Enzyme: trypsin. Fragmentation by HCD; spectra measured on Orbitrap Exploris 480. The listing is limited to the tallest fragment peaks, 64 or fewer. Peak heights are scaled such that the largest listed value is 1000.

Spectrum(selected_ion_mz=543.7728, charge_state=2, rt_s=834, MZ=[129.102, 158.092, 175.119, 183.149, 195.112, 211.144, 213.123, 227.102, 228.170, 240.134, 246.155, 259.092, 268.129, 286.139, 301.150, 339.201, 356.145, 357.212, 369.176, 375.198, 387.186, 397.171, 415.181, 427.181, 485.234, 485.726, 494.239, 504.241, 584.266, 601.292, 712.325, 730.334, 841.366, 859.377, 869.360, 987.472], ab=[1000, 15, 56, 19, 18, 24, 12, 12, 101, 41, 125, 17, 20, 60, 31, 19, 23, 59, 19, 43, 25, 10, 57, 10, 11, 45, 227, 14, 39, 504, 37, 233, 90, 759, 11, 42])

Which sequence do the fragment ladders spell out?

The precursor appears at m/z 543.7728 with charge 2+; its neutral mass is 1085.531 Da.

y ladder as read from the C-terminus, with water plus a proton (19.018) as the base:
y1 175.119: +156.101 = R
y2 246.155: +71.036 = A
y3 375.198: +129.043 = E
y4 504.241: +129.043 = E
y5 601.292: +97.051 = P
y6 730.334: +129.042 = E
y7 859.377: +129.043 = E
y8 987.472: +128.095 = K
MH+ - last y ion: 99.07 = V

Take a proton (1.007) as the start and read the b series from the N-terminus:
b2 228.170: +227.163 = a gap, perhaps K + V
b3 357.212: +129.042 = E

VKEEPEEAR is the matched peptide, and its calculated mass is 1085.535 Da.

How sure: 99%
Ions assigned: {"859.377": "y7", "601.292": "y5", "730.334": "y6", "494.239": "y8^2+", "246.155": "y2", "228.170": "b2", "841.366": "y7-H2O", "357.212": "b3", "175.119": "y1", "485.726": "y8-NH3^2+", "375.198": "y3", "987.472": "y8", "584.266": "y5-NH3", "712.325": "y6-H2O", "301.150": "y5^2+", "387.186": "KEE internal", "211.144": "b2-NH3", "356.145": "EEP internal", "369.176": "KEE-H2O internal", "339.201": "b3-H2O", "259.092": "EE internal", "158.092": "y1-NH3", "504.241": "y4", "227.102": "EP internal", "485.234": "y8-H2O^2+", "427.181": "PEEA internal"}